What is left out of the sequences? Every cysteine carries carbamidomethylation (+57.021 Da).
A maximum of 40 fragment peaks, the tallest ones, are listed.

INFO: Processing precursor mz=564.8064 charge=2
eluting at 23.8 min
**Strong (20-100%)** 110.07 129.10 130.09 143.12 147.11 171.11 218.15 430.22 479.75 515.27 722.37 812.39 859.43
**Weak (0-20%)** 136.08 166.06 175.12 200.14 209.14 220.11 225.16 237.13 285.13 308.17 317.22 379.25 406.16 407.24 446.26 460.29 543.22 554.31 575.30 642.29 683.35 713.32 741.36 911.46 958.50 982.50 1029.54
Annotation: y1 147.11; y2 218.15; y3 317.22; y4 446.26; y5 575.30; y6 722.37; y7 859.43; y7^2+ 430.22; y8 958.50; y8^2+ 479.75; y9 1029.54; y9^2+ 515.27; b2 171.11; b4 407.24; b5 554.31; b6 683.35; b7 812.39; b8 911.46; b9 982.50; y1-18 129.10; y1-17 130.09; y2-18 200.14; a2 143.12; a4 379.25; int. VH-28 209.14; int. VH 237.13; int. HF 285.13; int. AVH 308.17; int. FEE 406.16; int. HFEE 543.22; immonium H 110.07
Candidate: VAVHFEEVAK
P(correct): 0.99
Modified residues: none
Formula: C52H81N13O15
Calculated monoisotopic mass: 1127.5975 Da
Protein match: Afamin (AFM, P43652)
Protein positions: 181-190
Residues the ladder does not order: none

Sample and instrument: The origin of the sample is Homo sapiens. Experimental condition: material: blood plasma. Fragmentation | HCD.